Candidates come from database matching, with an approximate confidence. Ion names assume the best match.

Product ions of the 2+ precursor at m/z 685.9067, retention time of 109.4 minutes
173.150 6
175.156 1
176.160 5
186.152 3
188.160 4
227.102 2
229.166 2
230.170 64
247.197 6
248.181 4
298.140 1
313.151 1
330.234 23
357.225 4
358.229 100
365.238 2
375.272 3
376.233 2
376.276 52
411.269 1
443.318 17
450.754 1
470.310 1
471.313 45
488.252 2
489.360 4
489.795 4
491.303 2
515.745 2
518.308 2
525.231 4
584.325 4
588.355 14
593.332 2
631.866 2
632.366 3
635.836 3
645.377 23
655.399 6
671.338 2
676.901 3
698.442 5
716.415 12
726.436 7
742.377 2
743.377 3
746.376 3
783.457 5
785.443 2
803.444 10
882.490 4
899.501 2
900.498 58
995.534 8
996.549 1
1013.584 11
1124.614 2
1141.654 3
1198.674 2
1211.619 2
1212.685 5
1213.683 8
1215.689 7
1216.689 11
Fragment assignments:
376.276 → y(1)+
491.303 → y(2)+
588.355 → y(3)+
645.377 → y(4)+
716.415 → y(5)+
803.444 → y(6)+
900.498 → y(7)+
450.754 → y(7)++
1013.584 → y(8)+
358.229 → b(1)+
471.313 → b(2)+
655.399 → b(4)+
726.436 → b(5)+
783.457 → b(6)+
995.534 → b(8)+
882.490 → y(7)-H2O+
996.549 → y(8)-NH3+
330.234 → a(1)+
443.318 → a(2)+
698.442 → a(5)+
676.901 → precursor-H2O++
313.151 → internal PSAG
525.231 → internal PSAGPD
230.170 → tag ion
Match: [+229.1629]-QLPSAGPDK[+229.1629]
Match probability: 99%
PTMs: a TMT 6/10/11-plex tag on the N-terminus and a TMT 6/10/11-plex tag on K9; Theoretical neutral mass: 1369.7971 Da; Precursor mass error: +1.3 ppm; Intensity explained: 78%; Backbone bonds with an ion: 8 of 8; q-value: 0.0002; Taxon: Homo sapiens

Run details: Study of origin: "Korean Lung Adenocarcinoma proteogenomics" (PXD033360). Material from Homo sapiens was analysed. Sample conditions: material: lung tissue; clinical group: never-smoker lung adenocarcinoma without EGFR or ALK alteration; extract: tryptic peptides, high-pH reversed-phase fraction, global proteome; fraction: 19. Digestion was done with trypsin. Mass spectrometer Q Exactive, fragmentation HCD.